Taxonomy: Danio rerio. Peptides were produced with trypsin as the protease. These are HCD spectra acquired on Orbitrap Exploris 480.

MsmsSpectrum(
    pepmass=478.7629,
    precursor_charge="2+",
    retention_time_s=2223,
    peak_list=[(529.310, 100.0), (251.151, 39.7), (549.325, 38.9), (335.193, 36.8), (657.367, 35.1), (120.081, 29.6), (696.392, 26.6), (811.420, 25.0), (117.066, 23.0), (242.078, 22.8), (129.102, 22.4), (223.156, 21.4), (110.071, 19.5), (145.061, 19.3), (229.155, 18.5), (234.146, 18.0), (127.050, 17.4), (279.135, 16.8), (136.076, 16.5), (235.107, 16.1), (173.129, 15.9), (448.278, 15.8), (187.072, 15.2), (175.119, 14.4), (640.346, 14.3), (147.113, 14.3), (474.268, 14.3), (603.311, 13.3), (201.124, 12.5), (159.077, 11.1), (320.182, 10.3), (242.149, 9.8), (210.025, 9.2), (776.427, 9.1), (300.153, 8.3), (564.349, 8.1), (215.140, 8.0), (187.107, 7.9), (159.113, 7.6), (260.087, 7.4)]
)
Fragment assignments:
ion	m/z
a2	159.077
y1	175.119
b2	187.072
b3	300.153
y6-H2O++	320.182
y5	529.310
y6-NH3	640.346
y6	657.367
Peptide call: DAIQPGSIR, probability 98%
Mods: none | Calculated monoisotopic mass: 955.5087 Da | Share of listed intensity explained: 26% | Cleavages seen: 4 of 8 | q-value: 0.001 | Observed mass: 955.511 Da